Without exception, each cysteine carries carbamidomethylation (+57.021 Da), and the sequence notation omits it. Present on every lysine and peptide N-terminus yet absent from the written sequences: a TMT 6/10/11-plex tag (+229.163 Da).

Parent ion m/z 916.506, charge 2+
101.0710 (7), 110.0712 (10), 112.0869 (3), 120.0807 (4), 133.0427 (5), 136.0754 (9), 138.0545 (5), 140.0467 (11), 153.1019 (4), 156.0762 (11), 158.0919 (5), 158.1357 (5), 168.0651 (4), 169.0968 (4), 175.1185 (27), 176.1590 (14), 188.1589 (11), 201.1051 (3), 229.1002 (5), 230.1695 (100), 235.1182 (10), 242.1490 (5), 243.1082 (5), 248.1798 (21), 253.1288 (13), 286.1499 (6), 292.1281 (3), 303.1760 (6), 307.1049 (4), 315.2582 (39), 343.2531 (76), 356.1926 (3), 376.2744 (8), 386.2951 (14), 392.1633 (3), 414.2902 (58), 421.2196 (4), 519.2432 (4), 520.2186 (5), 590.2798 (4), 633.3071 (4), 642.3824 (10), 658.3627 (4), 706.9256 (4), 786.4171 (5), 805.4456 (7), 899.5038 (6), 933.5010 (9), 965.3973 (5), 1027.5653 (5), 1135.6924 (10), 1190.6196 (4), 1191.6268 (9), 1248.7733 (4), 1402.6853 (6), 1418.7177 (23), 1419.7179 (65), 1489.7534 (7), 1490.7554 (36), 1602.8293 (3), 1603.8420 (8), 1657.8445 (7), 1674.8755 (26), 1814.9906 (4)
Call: LAPMYQLQNQIQR [99%]
Molecular formula: C78[13C]4H135N22[15N]O22S; Share of listed intensity explained: 55%
Peak identities: 101.07 is immonium Q, 112.09 is immonium R-NH3, 136.08 is immonium Y, 158.09 is y1-NH3+, 175.12 is y1+, 230.17 is intact tag, 286.15 is y2-NH3+, 303.18 is y2+, 315.26 is a1+, 343.25 is b1+, 356.19 is int. LQN, 386.30 is a2+, 392.16 is int. PMY, 414.29 is b2+, 520.22 is int. PMYQ, 633.31 is int. PMYQL, 642.38 is b4+, 658.36 is y5+, 786.42 is y6+, 805.45 is b5+, 899.50 is y7+, 933.50 is b6+, 1027.57 is y8+, 1190.62 is y9+, 1418.72 is y11+, 1489.75 is y12+

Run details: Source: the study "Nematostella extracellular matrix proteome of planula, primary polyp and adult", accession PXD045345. The origin of the sample is Nematostella vectensis. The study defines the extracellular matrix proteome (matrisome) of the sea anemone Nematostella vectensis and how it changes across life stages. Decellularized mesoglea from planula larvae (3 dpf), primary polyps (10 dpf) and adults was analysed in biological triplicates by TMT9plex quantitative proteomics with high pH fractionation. Sample details: material: decellularized mesoglea (extracellular matrix). Proteolytic enzyme: trypsin. The measurements were made on Q Exactive.